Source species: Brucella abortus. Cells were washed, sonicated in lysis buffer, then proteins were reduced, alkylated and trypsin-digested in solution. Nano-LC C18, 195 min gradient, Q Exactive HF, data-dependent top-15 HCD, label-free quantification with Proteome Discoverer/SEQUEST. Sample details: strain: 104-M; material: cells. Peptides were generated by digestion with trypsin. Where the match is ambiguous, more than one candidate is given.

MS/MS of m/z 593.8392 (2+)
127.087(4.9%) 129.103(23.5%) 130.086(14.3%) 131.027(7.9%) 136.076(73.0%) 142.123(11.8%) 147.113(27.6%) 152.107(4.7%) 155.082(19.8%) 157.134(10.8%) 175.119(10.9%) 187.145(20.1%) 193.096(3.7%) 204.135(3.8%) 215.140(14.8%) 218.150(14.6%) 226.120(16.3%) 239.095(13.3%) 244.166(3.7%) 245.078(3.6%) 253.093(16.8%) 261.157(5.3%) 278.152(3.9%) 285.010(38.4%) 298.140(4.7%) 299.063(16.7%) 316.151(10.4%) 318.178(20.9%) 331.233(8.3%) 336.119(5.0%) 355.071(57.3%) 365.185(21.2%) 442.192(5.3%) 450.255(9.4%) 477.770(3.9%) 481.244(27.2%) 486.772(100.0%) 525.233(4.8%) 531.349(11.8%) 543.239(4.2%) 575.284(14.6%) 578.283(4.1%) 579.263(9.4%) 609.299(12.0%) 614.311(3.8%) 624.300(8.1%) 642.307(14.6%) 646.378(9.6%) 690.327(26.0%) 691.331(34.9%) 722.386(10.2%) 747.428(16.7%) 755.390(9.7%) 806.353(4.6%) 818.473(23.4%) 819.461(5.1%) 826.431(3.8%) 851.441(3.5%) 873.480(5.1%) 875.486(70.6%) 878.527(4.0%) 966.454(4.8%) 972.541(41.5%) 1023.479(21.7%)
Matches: {"LTPGATDTVLAK": "99%"}
Molecular formula: C52H91N13O18
Monoisotopic mass: 1185.6605 Da
Precursor mass error: +2.8 ppm
Backbone bonds with an ion: 9 of 11
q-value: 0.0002
Source protein: isochorismatase (entB, F8WJU5)
Protein positions: 113-124
Order not shown by the fragments: L1-T2, T8-V9
Peak identities:
129.103	y(1)-18
130.086	y(1)-17
147.113	y(1)
187.145	a(2)
215.140	b(2)
218.150	y(2)
226.120	int. PGA
298.140	int. DTV-18
316.151	int. DTV
331.233	y(3)
442.192	int. PGATD
477.770	y(10)-18^2
486.772	y(10)^2
531.349	y(5)
543.239	int. PGATDT
646.378	y(6)
747.428	y(7)
818.473	y(8)
875.486	y(9)
972.541	y(10)